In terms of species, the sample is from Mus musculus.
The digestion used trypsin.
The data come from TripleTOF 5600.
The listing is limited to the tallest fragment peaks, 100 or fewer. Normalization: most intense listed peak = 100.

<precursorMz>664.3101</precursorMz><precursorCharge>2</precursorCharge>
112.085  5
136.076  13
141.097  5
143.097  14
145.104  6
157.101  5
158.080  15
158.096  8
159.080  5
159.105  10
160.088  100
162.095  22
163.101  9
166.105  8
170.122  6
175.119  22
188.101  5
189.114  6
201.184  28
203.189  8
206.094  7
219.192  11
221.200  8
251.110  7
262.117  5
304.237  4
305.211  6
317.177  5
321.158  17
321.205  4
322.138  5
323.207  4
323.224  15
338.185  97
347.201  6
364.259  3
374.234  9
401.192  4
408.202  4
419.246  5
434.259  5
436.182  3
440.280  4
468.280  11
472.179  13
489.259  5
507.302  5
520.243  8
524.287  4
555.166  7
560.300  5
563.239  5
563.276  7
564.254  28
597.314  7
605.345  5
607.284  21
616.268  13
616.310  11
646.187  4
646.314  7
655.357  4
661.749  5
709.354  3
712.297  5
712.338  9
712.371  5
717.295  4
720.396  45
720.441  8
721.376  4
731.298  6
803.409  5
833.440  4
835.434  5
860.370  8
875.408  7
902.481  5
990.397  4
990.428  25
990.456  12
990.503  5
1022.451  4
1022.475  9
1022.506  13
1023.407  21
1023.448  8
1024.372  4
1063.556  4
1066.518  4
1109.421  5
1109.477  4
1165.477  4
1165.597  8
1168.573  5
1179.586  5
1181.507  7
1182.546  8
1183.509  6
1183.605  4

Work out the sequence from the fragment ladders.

The precursor's neutral mass is 1326.606 Da, given m/z 664.3101 and charge 2+.

y series read C-terminus first; origin at water plus a proton (19.018):
y1 175.119: +156.101 = R
y2 338.185: +163.066 = Y
y4 616.268: +278.083 = a gap (could be D + Y, or M + M(+15.99), in either order)
y5 731.298: +115.030 = D
Whole peptide (MH+) minus the last y ion: 596.31 = a gap (could be E + Y, after taking off the terminal +304.21, in either order)

b series read N-terminus first; origin at a proton (1.007):
b1 468.280: +467.273 = Y with the terminal +304.21
b2 597.314: +129.034 = E
b3 712.338: +115.024 = D
b4 875.408: +163.070 = Y
b5 990.428: +115.020 = D
Step from the last b ion to MH+ less water: 319.17 = a gap (could be R + Y, in either order)

Calculated mass 1326.604 Da; matched peptide (+304.21)-YEDYDYR.

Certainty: 0.99
Assigned peaks: {"175.12": "y1+", "338.19": "y2+", "616.27": "y4+", "731.30": "y5+", "468.28": "b1+", "597.31": "b2+", "712.34": "b3+", "875.41": "b4+", "990.43": "b5+", "321.16": "y2-NH3+", "436.18": "y3-NH3+", "440.28": "a1+", "136.08": "immonium Y", "305.21": "tag ion"}